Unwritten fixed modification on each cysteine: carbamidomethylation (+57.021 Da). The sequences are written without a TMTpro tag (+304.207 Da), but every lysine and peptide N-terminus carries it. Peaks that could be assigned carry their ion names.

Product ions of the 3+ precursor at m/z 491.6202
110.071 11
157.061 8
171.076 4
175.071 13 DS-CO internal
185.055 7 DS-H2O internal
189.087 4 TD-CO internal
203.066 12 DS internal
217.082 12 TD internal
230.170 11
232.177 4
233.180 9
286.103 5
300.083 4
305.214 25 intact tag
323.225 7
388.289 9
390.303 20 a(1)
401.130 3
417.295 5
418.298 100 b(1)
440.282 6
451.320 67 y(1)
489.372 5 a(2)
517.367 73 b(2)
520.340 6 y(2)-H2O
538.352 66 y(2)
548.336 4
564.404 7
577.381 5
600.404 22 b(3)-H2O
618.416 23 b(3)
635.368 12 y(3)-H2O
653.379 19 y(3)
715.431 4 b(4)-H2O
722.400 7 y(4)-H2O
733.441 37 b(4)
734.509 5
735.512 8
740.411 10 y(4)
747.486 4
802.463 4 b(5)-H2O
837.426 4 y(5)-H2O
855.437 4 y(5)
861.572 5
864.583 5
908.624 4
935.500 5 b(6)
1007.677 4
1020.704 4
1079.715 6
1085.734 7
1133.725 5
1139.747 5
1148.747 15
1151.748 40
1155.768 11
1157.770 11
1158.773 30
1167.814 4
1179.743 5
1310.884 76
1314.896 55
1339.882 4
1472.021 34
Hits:
* IVTDSDSK	99%
Chemical formula: C51[13C]14H111N11[15N]4O22; Calculated monoisotopic mass: 1471.8379 Da; Backbone bonds with an ion: 7 of 7; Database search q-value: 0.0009; Protein match: STE20-like serine/threonine-protein kinase (Slk, O08815); Protein positions: 811-818; Neutral mass: 1471.839 Da; Order taken from the database: none

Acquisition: The biological source of the sample is Rattus norvegicus. Sample details: material: hippocampus; time: aged (70 weeks old at start); tmt mix: ethanol gavage and water gavage rats; fraction: 1. enzyme=trypsin. Instrument: Q Exactive HF.